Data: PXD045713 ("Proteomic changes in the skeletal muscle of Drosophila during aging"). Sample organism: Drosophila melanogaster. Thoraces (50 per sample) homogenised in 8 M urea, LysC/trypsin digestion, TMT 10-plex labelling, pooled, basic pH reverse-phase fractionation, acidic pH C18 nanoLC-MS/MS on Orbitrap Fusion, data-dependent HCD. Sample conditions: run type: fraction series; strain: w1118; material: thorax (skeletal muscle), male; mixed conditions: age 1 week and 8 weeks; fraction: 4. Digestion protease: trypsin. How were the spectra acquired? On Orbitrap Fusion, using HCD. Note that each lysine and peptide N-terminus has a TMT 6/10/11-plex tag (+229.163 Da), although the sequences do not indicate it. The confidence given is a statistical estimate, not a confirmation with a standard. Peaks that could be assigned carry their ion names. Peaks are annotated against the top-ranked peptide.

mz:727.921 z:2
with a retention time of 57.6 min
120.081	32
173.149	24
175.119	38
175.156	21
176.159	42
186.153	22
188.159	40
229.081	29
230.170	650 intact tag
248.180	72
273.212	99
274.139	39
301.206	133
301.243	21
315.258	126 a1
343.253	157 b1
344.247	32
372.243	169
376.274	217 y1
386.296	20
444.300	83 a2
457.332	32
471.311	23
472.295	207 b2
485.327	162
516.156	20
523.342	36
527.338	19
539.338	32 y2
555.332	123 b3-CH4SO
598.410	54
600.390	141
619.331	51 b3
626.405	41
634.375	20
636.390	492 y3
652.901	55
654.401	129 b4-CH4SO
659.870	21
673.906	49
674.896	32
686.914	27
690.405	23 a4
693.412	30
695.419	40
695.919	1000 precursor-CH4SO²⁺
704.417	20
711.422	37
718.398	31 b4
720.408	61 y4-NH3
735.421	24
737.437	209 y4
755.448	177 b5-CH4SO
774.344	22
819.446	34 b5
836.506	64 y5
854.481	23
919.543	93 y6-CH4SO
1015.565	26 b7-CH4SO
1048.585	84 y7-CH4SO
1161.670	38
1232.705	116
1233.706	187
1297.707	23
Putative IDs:
1) LEM[+15.9949]VTPYK (99%)
Formula: C61[13C]8H113N11[15N]2O18S | Calculated monoisotopic mass: 1453.8256 Da | Share of listed intensity explained: 66% | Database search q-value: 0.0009 | Protein match: Ubiquinone biosynthesis protein COQ9, mitochondrial (Coq9, Q8MKN0) | Position in protein: 197-204 | Organism: Drosophila melanogaster | Observed mass: 1453.827 Da